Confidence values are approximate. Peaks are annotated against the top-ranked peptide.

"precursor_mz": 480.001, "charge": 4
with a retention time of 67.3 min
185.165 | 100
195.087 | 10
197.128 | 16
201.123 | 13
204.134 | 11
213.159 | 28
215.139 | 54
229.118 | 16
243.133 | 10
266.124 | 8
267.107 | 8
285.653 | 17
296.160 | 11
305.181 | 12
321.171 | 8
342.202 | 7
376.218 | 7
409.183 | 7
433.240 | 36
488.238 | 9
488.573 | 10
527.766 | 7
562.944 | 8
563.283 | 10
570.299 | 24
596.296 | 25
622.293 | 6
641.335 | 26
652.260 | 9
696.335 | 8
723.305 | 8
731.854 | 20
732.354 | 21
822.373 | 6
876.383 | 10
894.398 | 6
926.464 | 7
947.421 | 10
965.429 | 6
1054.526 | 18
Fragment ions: y2 = 204.134 | y3 = 305.181 | y4 = 376.218 | y5 = 433.240 | y6 = 570.299 | y6++ = 285.653 | y7 = 641.335 | y7++ = 321.171 | y10 = 926.464 | y12 = 1054.526 | y12++ = 527.766 | y13++ = 596.296 | y15++ = 696.335 | y16++ = 731.854 | y16+++ = 488.238 | b2 = 213.159 | b3 = 342.202 | a2 = 185.165 | HG internal = 195.087 | VE-CO internal = 201.123 | EI-CO internal = 215.139 | VE internal = 229.118 | EI internal = 243.133 | HGA internal = 266.124 | EH internal = 267.107 | AAEH internal = 409.183 | y16+++ isotope = 488.573 | y16++ isotope = 732.354
Possible peptides:
  LVEIAAEHGADAVAHGATGK | 99%
Explained intensity: 83% | Protein match: Argininosuccinate synthase (argG, Q5LWG3)

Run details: Species listed for the study: Alteromonas macleodii and Ruegeria pomeroyi DSS-3. Proteolysis: trypsin. The instrument was Orbitrap Fusion.